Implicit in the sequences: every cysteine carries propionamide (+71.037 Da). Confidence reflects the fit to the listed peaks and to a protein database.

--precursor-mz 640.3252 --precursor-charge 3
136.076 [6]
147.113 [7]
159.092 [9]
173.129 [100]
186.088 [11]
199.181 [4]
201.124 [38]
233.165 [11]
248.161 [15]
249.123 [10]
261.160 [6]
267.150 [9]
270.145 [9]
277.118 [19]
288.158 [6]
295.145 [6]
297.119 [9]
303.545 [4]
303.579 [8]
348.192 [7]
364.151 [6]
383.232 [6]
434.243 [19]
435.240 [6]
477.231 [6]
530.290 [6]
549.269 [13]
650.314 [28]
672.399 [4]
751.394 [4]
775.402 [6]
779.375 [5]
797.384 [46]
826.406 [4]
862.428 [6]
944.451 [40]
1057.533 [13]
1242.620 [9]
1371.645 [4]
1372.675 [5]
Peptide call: SISLFEGQLFFTDWTK, probability 0.99
Modifications: none | Formula: C92H131N19O26 | Calculated mass: 1917.9513 Da | Intensity explained: 88% | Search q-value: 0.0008 | Protein match: Low-density lipoprotein receptor-related protein 2 (LRP2, F1N6H1) | Residues: 607-622 | Observed mass: 1917.954 Da | Order not fixed by the main ion series: S1-I2, L4-F5, G7-Q8
Matched peaks:
147.113 y(1)
159.092 immonium W
173.129 a(2)
186.088 int. GQ
201.124 b(2)
233.165 int. LF-CO
248.161 y(2)
249.123 int. FT
261.160 int. LF
267.150 int. FF-CO
270.145 b(3)-H2O
277.118 int. FE
288.158 b(3)
295.145 int. FF
348.192 int. SLF
364.151 int. FTD
383.232 b(4)-H2O
434.243 y(3)
477.231 int. SLFE
530.290 b(5)-H2O
549.269 y(4)
650.314 y(5)
779.375 y(6)-H2O
797.384 y(6)
862.428 b(8)
944.451 y(7)
1057.533 y(8)
1242.620 y(10)
1371.645 y(11)

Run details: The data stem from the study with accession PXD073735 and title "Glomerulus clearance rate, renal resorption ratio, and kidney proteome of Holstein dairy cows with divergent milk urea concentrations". Species of origin: Bos taurus. Sample details: strain: German Holstein; material: kidney cortex and medulla; medium: total mixed ration, 15% crude protein. Protein cleavage by trypsin. The instrument used was Q Exactive HF.